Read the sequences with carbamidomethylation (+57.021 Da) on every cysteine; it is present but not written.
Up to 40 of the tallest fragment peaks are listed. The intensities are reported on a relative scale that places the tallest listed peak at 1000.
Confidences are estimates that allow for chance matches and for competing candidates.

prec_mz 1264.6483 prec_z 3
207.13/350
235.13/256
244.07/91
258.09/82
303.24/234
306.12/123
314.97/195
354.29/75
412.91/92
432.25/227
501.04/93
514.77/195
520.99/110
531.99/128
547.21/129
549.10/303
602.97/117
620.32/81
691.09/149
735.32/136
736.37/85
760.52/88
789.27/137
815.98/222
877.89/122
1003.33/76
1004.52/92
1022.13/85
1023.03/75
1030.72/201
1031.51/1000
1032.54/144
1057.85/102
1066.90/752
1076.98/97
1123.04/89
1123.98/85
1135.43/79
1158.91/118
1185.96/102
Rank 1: SFANEWAASGIQVNAIAPGYISTANTKPIRDDEKR picked at isotope +1 - more likely than not, 80%; other - less likely, 20%
Assignments:
207.13/350 <a2>
235.13/256 <b2>
244.07/91 <unassigned>
258.09/82 <unassigned>
303.24/234 <y2>
306.12/123 <b3>
314.97/195 <unassigned>
354.29/75 <unassigned>
412.91/92 <unassigned>
432.25/227 <y3>
501.04/93 <unassigned>
514.77/195 <y8^2+>
520.99/110 <unassigned>
531.99/128 <unassigned>
547.21/129 <y4>
549.10/303 <b5>
602.97/117 <unassigned>
620.32/81 <unassigned>
691.09/149 <unassigned>
735.32/136 <b6>
736.37/85 <unassigned>
760.52/88 <unassigned>
789.27/137 <b7-17>
815.98/222 <y14^2+>
877.89/122 <unassigned>
1003.33/76 <b10-18>
1004.52/92 <unassigned>
1022.13/85 <y18-18^2+>
1023.03/75 <unassigned>
1030.72/201 <unassigned>
1031.51/1000 <y18^2+>
1032.54/144 <unassigned>
1057.85/102 <unassigned>
1066.90/752 <y19^2+>
1076.98/97 <unassigned>
1123.04/89 <y20^2+>
1123.98/85 <unassigned>
1135.43/79 <unassigned>
1158.91/118 <y21^2+>
1185.96/102 <unassigned>

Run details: The sample material stems from Bacillus subtilis subsp. subtilis NCIB 3610 = ATCC 6051 = DSM 10. Sample details: strain: NCIB 3610; material: pellicle biofilm cells; time: 32 h. Proteins were proteolysed with trypsin. MS2 fragmentation method: HCD. Fragment masses are of low resolution, good to about 0.5 m/z.